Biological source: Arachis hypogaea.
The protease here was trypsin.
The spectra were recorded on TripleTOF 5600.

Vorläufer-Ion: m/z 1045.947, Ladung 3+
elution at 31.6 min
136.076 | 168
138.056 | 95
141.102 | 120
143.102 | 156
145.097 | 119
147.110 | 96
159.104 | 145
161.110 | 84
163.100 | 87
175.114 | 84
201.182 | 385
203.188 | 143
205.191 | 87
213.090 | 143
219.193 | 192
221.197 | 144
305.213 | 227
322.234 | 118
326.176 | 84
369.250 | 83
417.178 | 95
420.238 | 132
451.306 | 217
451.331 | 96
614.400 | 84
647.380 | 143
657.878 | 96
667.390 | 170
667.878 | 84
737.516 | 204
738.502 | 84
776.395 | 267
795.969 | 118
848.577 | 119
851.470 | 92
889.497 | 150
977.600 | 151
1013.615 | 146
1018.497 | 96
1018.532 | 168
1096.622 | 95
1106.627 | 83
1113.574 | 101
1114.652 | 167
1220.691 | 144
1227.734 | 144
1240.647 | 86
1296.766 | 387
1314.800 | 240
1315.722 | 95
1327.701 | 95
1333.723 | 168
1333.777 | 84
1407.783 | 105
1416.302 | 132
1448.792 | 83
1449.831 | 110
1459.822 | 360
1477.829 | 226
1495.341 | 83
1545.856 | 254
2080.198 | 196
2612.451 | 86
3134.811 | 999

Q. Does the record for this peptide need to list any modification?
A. Yes, as follows: an iTRAQ 8-plex tag on the N-terminus, an iTRAQ 8-plex tag on K1 and an iTRAQ 8-plex tag on K18.

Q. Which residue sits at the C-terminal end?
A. It is lysine (K).

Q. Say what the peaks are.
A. y4 848.577, y5 +E 977.600, y6 +E 1106.627, y7 +N 1220.691, y8 +L 1333.777, y8++ 667.390, y9 +D 1448.792, y10 +P 1545.856, b1 +[iTRAQ8plex]-K[iTRAQ8plex] 737.516, b3 +FE 1013.615, b4 +T 1114.652, b5 +L 1227.734, b6 +S 1314.800, b7 +Y 1477.829, b8++ +L 795.969, b6-H2O 1296.766, b7-H2O 1459.822, imm(Y) 136.076, cleaved tag 305.213

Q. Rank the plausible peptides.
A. [iTRAQ8plex]-K[iTRAQ8plex]FETLSYLPDLNEEQLRK[iTRAQ8plex]
Confidence: 0.99

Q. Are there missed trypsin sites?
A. Missed cleavages: 2; C-terminal to K1 and R17.

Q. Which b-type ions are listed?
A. b1, b3, b4, b5, b6, b7 and b8.

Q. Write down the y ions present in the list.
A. y4, y5, y6, y7, y8, y9 and y10.